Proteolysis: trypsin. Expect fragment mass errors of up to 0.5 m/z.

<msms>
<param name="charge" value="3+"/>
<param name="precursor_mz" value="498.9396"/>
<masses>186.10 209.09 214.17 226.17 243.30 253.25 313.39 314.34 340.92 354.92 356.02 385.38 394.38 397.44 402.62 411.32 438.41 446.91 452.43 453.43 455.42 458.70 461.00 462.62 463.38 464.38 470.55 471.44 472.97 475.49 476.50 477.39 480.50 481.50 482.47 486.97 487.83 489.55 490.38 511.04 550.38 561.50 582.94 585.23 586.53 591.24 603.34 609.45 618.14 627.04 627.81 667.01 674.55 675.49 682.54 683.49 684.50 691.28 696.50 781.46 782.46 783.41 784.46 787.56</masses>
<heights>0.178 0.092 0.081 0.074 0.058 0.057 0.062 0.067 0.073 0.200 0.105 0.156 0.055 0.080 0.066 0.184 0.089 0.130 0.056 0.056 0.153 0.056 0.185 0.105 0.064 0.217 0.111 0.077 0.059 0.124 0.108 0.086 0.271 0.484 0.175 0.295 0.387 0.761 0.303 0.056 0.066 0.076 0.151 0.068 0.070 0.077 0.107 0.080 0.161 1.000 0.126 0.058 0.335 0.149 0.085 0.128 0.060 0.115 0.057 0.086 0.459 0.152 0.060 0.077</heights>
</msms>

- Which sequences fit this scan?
  NKAQEHLAQTLNK 0.99

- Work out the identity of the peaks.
  475.49 = y4, 603.34 = y5, 674.55 = y6, 787.56 = y7, 394.38 = y7^2+, 591.24 = y10^2+, 627.04 = y11^2+, 314.34 = b3, 354.92 = b6^2+, 411.32 = b7^2+, 446.91 = b8^2+, 511.04 = b9^2+, 561.50 = b10^2+, 226.17 = b2-NH3, 618.14 = b11^2+ or y11-H2O^2+, 691.28 = y12^2+ or b6-NH3, 675.49 = y6 isotope